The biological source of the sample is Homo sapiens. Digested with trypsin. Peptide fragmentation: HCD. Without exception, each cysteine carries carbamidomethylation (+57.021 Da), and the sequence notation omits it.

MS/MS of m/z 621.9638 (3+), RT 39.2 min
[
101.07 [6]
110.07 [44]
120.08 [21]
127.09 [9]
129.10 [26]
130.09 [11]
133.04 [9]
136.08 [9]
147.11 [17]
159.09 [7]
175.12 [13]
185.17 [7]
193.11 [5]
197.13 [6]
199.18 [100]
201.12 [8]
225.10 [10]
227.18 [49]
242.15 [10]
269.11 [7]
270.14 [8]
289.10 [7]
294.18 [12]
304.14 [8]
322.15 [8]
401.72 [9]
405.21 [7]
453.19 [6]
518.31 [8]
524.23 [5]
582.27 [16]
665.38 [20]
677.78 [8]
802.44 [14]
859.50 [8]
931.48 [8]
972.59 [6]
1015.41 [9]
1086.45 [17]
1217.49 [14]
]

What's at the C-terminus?
Lysine (K).

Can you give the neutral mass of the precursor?
(m/z − 1.00728) × 3 = 1862.870 Da.

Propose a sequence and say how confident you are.
LIVPSHMACCLCQFK, 99%

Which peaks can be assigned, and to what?
101.07 imm(Q), 110.07 imm(H), 120.08 imm(F), 129.10 y1-H2O, 130.09 y1-NH3, 133.04 imm(C(cam)), 147.11 y1, 197.13 int(VP), 199.18 a2, 225.10 int(SH), 227.18 b2, 269.11 int(HM), 289.10 int(CQ), 294.18 y2, 304.14 int(PSH-H2O), 322.15 int(PSH), 405.21 y3-NH3, 453.19 int(PSHM), 524.23 int(PSHMA), 582.27 y4, 677.78 y10++, 1015.41 y7, 1086.45 y8, 1217.49 y9

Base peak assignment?
m/z 199.18 is assigned as a2, that is, the first 2 residues (LI), charge 1+, minus CO.

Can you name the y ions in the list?
y1, y2, y4, y7, y8, y9 and y10.

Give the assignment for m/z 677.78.
m/z 677.78 is assigned as y10++, that is, the last 10 residues (HMACCLCQFK), charge 2+.

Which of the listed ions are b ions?
b2.